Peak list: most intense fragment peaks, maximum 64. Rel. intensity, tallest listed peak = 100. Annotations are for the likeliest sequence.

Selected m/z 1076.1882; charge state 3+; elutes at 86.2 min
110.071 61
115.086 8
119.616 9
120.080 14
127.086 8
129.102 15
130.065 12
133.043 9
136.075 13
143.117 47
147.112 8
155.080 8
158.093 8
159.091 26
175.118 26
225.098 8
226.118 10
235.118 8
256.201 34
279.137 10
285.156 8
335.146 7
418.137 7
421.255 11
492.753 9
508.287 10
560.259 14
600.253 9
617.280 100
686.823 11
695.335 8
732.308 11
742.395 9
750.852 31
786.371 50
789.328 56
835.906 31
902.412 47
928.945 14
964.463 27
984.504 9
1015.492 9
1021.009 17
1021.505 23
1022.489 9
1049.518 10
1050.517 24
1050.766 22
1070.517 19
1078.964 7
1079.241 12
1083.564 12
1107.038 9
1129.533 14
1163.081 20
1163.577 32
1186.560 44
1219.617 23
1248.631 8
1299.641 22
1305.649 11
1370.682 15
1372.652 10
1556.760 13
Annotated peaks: y1 175.118 | y2 335.146 | y4 560.259 | y5 617.280 | y6 732.308 | y7 789.328 | y8 902.412 | y9 1015.492 | y10 1129.533 | y11 1186.560 | y12 1299.641 | y13 1370.682 | y14 1556.760 | b3 421.255 | b4 508.287 | b6 742.395 | b8 984.504 | b8(2+) 492.753 | b9 1083.564 | b11(2+) 686.823 | b12(2+) 750.852 | b13(2+) 786.371 | b14(2+) 835.906 | b15(2+) 928.945 | b16(2+) 964.463 | b17(2+) 1021.009 | b18(2+) 1049.518 | b20(2+) 1163.081 | b21(2+) 1219.617 | b23(2+) 1305.649 | y1-NH3 158.093 | y5-NH3 600.253 | precursor-NH3(3+) 1070.517 | int(GP-CO) 127.086 | int(GP) 155.080 | int(PQ) 226.118 | int(PH) 235.118 | int(LGN) 285.156 | int(C(cam)EQ) 418.137 | imm H 110.071 | imm C(cam) 133.043 | imm W 159.091 | b17(2+) isotope 1021.505 | b20(2+) isotope 1163.577
Rank 1: LLH(cam)SPHQNVC(cam)EQAVWALGNIIGDGPQC(cam)R
Confidence: toss-up
Alternative assignments: (cam)-LLHSPHQNVC(cam)EQAVWALGNIIGDGPQC(cam)R [long shot]
Localization is not certain.
Observed mass: 3225.543 Da

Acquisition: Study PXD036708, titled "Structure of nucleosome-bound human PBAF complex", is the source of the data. The sample was prepared from Homo sapiens. Sample conditions: strain: Expi293F; material: purified recombinant PBAF complex bound to acetylated nucleosome; treatment: DSS cross-linking with ADP-BeF3. Proteins were digested with trypsin. MS2 spectra: HCD, acquired on Q Exactive.